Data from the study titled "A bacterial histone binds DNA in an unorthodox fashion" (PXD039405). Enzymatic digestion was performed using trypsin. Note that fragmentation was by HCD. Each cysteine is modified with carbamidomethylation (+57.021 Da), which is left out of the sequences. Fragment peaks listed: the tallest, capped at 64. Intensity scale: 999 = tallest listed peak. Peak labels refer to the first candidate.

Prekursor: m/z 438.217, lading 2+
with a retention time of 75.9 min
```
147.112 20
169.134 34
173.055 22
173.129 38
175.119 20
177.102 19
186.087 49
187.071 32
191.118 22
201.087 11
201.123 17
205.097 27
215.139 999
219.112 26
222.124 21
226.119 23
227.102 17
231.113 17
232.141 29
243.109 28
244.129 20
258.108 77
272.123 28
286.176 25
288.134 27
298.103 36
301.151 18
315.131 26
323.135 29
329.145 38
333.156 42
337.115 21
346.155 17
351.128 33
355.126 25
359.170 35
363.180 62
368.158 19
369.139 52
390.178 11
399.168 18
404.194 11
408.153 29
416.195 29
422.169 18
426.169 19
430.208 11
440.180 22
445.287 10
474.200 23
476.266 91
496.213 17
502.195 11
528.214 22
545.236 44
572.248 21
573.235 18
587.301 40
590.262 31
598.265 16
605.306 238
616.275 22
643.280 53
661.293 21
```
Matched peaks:
  215.139 y2
  286.176 y3
  205.097 b2
  333.156 b3
  390.178 b4
  590.262 b6
  661.293 b7
  502.195 b5-17
  572.248 b6-18
  573.235 b6-17
  643.280 b7-18
  177.102 a2
  186.087 int(GQ)
  187.071 int(GE)
  201.087 int(EA)
  243.109 int(GQG)
  258.108 int(GEA)
  272.123 int(EAA)
  315.131 int(QGE)
  329.145 int(GEAA)
Sequence: FGQGEAAPV
Confidence: strong
Modified residues: none
Molecular formula: C39H58N10O13
Intensity explained: 53%
From protein: Outer membrane protein A (ompA, P0A911)
Residues: 191-199
Precursor neutral mass: 874.419 Da
Specificity: one end was not made by the enzyme